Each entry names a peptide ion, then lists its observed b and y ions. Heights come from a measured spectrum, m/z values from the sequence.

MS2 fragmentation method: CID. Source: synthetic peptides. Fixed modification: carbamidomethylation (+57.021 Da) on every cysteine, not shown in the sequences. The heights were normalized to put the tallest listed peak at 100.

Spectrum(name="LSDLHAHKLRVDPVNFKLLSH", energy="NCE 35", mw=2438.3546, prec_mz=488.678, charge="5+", mz=[156.077, 178.600, 201.123, 235.142, 243.109, 283.650, 299.190, 316.150, 319.169, 339.194, 352.206, 356.193, 387.698, 390.549, 391.228, 423.571, 429.234, 429.745, 451.746, 475.605, 479.279, 494.944, 513.300, 527.967, 566.293, 585.319, 586.338, 597.372, 601.684, 625.363, 634.854, 635.873, 637.330, 657.702, 671.050, 693.386, 695.397, 708.745, 712.904, 744.440, 747.087, 769.446, 774.389, 776.097, 791.447, 833.494, 848.468, 858.483, 902.484, 922.002, 937.542, 957.552, 1006.071, 1015.568, 1042.592, 1054.604, 1062.613, 1142.650, 1385.765], int=[5, 1, 9, 2, 2, 1, 1, 2, 1, 1, 1, 3, 2, 1, 1, 1, 1, 3, 6, 3, 2, 1, 3, 88, 7, 100, 3, 3, 6, 17, 1, 1, 14, 3, 8, 1, 5, 2, 1, 2, 1, 1, 1, 1, 4, 1, 5, 3, 1, 1, 1, 1, 1, 1, 1, 1, 1, 1, 1], ann=["y1", "y3 2+", "b2", "y4 2+", "y2", "b5 2+", "y5 2+", "b3", "b6 2+", "b9 3+", "y9 3+", "y3", "b7 2+", "y10 3+", "b10 3+", "y11 3+", "b4", "y7 2+", "b8 2+", "y12 3+", "y8 2+", "b13 3+", "y13 3+", "b14 3+", "b5", "y10 2+", "b10 2+", "y5", "y15 3+", "y16 3+", "y11 2+", "b11 2+", "b6", "b17 3+", "y17 3+", "b12 2+", "b18 3+", "y18 3+", "y12 2+", "y6", "y19 3+", "y13 2+", "b7", "y20 3+", "b14 2+", "y14 2+", "b15 2+", "y7", "b8", "b16 2+", "y16 2+", "y8", "y17 2+", "b9", "b18 2+", "y9", "y18 2+", "b20 2+", "b12"])

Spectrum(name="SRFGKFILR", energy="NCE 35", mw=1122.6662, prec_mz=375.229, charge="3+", mz=[144.605, 175.119, 196.108, 201.147, 244.140, 274.681, 288.203, 288.666, 338.729, 362.200, 367.240, 391.209, 401.287, 418.742, 440.774, 448.230, 475.285, 518.824, 548.355, 576.325, 676.450, 723.394, 733.472, 836.478, 880.540], int=[1, 17, 1, 2, 14, 49, 100, 100, 3, 50, 2, 6, 97, 15, 5, 39, 3, 1, 68, 69, 1, 3, 1, 1, 1], ann=["y2 2+", "y1", "b3 2+", "y3 2+", "b2", "y4 2+", "y2", "b5 2+", "y5 2+", "b6 2+", "y6 2+", "b3", "y3", "b7 2+", "y7 2+", "b4", "b8 2+", "y8 2+", "y4", "b5", "y5", "b6", "y6", "b7", "y7"])

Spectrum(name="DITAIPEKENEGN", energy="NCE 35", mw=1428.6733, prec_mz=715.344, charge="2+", mz=[229.118, 319.125, 330.166, 401.203, 410.178, 433.168, 458.704, 499.264, 514.287, 515.246, 550.765, 556.285, 562.210, 601.288, 611.340, 620.806, 649.317, 657.830, 690.305, 740.383, 819.348, 868.477, 916.401, 997.520, 1029.485, 1100.522, 1111.563, 1201.570, 1240.606, 1297.627], int=[1, 1, 2, 19, 1, 1, 1, 1, 37, 7, 1, 1, 1, 5, 1, 3, 3, 2, 1, 1, 1, 1, 100, 1, 7, 2, 2, 1, 4, 2], ann=["b2", "y3", "b3", "b4", "y7 2+", "y4", "y8 2+", "b9 2+", "b5", "y9 2+", "y10 2+", "b10 2+", "y5", "y11 2+", "b6", "b11 2+", "b12 2+", "y12 2+", "y6", "b7", "y7", "b8", "y8", "b9", "y9", "y10", "b10", "y11", "b11", "b12"])